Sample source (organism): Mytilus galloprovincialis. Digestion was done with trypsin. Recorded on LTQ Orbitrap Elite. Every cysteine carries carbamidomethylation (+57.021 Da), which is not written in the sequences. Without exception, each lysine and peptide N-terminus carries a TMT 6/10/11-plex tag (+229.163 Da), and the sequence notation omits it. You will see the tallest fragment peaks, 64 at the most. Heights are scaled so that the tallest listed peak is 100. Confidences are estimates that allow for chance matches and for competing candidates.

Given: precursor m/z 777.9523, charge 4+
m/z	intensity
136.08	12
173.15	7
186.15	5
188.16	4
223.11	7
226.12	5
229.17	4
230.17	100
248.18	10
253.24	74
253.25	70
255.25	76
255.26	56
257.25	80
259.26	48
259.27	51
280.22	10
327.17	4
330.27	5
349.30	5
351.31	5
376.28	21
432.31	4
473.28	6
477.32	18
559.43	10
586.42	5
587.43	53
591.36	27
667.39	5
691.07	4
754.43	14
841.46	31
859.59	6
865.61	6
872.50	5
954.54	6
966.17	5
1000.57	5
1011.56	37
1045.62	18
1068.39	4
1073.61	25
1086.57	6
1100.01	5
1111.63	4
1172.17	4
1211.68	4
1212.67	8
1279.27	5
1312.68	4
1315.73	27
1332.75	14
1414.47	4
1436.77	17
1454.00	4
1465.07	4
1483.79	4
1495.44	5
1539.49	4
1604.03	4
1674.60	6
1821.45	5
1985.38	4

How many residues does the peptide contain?
Number of residues: 19.

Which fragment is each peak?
[(376.28, "y(1)+"), (477.32, "y(2)+"), (591.36, "y(3)+"), (754.43, "y(4)+"), (841.46, "y(5)+"), (954.54, "y(6)+"), (1011.56, "y(7)+"), (1211.68, "y(9)+"), (1436.77, "y(11)+"), (587.43, "b(1)+"), (473.28, "b(4)++"), (1073.61, "b(5)+"), (1315.73, "b(7)+"), (559.43, "a(1)+"), (1045.62, "a(5)+"), (327.17, "int(PQT)"), (136.08, "immonium Y"), (230.17, "tag ion")]

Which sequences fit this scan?
1) KPCTQIEKPQTVGLSYNTK - confident, 99%

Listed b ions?
b1, b4, b5 and b7.

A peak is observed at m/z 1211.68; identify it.
The peak at m/z 1211.68 comes from y(9)+, that is, the last 9 residues (TVGLSYNTK), charge 1+.